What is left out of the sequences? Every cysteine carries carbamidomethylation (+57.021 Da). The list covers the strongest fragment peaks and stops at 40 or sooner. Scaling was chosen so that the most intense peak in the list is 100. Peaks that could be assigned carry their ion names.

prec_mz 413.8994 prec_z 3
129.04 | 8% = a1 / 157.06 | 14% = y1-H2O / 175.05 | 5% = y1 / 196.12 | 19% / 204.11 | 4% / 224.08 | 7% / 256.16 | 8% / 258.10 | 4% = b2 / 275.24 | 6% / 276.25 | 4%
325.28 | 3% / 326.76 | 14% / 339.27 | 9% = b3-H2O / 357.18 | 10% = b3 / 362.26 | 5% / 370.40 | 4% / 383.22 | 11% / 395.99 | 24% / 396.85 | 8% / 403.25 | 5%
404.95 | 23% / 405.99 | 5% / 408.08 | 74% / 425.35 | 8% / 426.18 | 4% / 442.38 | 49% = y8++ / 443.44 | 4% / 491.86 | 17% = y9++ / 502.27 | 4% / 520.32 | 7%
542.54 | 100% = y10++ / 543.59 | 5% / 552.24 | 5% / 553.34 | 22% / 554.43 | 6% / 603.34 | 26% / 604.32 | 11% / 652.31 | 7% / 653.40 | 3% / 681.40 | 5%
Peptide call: RTVDLTQPPGR
Probability: 90%
Mods: none
Monoisotopic mass: 1238.6731 Da
Precursor error: +2.6 ppm
Share of listed intensity explained: 39%
Species: Cutibacterium granulosum
Order not fixed by the main ion series: D4-G10

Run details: The material is from Cutibacterium granulosum DSM 20700. The protein sample was treated with trypsin for digestion. Acquisition details: instrument Orbitrap Fusion Lumos, fragmentation CID. The fragment scans are low resolution (about ±0.5 m/z).